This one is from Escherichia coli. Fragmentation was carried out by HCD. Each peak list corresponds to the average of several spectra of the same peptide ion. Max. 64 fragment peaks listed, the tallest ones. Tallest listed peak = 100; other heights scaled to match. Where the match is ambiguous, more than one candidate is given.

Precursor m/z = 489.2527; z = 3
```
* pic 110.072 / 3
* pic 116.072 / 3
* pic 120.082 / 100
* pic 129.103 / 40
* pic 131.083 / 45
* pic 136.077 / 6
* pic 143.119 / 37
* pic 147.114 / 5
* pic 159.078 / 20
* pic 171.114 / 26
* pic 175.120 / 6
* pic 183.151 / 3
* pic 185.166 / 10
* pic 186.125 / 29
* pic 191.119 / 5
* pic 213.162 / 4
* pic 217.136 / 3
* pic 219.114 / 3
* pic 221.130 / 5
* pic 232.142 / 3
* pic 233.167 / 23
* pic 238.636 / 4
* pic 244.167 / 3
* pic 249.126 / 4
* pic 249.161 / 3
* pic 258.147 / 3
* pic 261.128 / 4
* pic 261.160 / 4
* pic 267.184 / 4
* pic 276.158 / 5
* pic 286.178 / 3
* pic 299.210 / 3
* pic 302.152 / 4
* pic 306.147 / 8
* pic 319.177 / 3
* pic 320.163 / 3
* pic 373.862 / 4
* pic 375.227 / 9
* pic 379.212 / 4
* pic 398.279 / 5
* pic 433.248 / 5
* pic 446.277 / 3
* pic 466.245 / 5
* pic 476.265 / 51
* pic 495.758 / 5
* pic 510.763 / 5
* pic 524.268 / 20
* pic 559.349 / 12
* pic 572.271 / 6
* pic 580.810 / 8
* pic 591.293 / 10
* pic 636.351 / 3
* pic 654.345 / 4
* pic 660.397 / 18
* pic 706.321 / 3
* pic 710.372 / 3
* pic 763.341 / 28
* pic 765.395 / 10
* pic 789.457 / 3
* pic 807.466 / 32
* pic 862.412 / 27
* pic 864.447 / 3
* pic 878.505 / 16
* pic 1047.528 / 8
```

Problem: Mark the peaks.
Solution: 175.120 = y1 +R; 232.142 = y2 +G; 379.212 = y3 +F; 238.636 = y4++ +P; 591.293 = y5 +D; 706.321 = y6 +D; 763.341 = y7 +G; 862.412 = y8 +V; 1047.528 = y10 +GK; 524.268 = y10++; 580.810 = y11++ +I; 654.345 = y12++ +F; 159.078 = b2 +SA; 306.147 = b3 +F; 131.083 = a2; 143.119 = int IG-CO; 171.114 = int IG; 186.125 = int GK; 191.119 = int AF-CO; 219.114 = int AF; 233.167 = int FI-CO; 261.160 = int FI; 299.210 = int IGK; 302.152 = int PFG; 398.279 = int IGKV; 446.277 = int FIGK; 120.082 = imm F

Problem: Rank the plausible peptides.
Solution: SAFIGKVGDDPFGR
Est. probability: 99%
Also possible: none close

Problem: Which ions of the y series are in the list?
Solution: y1, y2, y3, y4, y5, y6, y7, y8, y10, y11 and y12.

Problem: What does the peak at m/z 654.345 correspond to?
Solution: Peak at m/z 654.345, assigned y12++: the last 12 residues (FIGKVGDDPFGR), charge 2+.

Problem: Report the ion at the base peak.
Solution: m/z 120.082 represents imm F, namely the immonium ion of phenylalanine.